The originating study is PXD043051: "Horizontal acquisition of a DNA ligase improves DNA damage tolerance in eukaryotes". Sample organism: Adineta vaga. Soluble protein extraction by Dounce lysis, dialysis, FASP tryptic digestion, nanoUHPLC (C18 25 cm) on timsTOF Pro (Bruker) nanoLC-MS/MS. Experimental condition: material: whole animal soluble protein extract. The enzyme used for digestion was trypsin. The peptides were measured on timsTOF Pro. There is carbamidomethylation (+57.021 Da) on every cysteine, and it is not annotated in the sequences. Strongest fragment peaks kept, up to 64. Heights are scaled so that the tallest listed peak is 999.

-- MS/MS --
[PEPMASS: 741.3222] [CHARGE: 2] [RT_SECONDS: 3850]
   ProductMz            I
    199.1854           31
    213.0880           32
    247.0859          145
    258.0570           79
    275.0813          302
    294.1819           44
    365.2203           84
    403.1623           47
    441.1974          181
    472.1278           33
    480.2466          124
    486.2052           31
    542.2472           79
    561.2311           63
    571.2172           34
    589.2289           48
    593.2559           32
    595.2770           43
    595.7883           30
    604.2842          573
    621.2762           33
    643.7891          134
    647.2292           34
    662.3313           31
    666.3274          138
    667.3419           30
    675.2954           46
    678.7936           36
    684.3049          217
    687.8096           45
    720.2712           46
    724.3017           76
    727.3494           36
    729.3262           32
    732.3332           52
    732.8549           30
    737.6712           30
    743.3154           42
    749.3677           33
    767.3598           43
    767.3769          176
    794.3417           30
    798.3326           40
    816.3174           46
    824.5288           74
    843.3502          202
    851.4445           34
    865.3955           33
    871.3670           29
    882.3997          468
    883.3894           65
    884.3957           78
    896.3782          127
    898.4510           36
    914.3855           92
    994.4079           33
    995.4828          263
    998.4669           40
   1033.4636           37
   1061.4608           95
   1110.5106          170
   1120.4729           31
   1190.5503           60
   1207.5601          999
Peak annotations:
213.0880	internal-PD
247.0859	a2+
258.0570	b2-NH3+
275.0813	b2+
294.1819	y2+
365.2203	y3+
403.1623	internal-N(deam)TW
441.1974	internal-PDLN(deam)
480.2466	y4+
486.2052	internal-CPDL
542.2472	internal-PDLN(deam)T
595.2770	y10-H2O++
604.2842	y10++
666.3274	y5+
675.2954	y11-H2O++
684.3049	y11++
749.3677	y6-H2O+
767.3769	y6+
816.3174	b7+
882.3997	y7+
995.4828	y8+
1110.5106	y9+
1190.5503	y10-NH3+
1207.5601	y10+
Best candidate: NCPDLN(deam)TWDAFK
Reliability: 0.99
Not ruled out: none
Calculated mass: 1480.6293 Da
Precursor mass error: +0.4 ppm
Cleavages seen: 10 of 11
Precursor neutral mass: 1480.630 Da
Order not fixed by the main ion series: F11-K12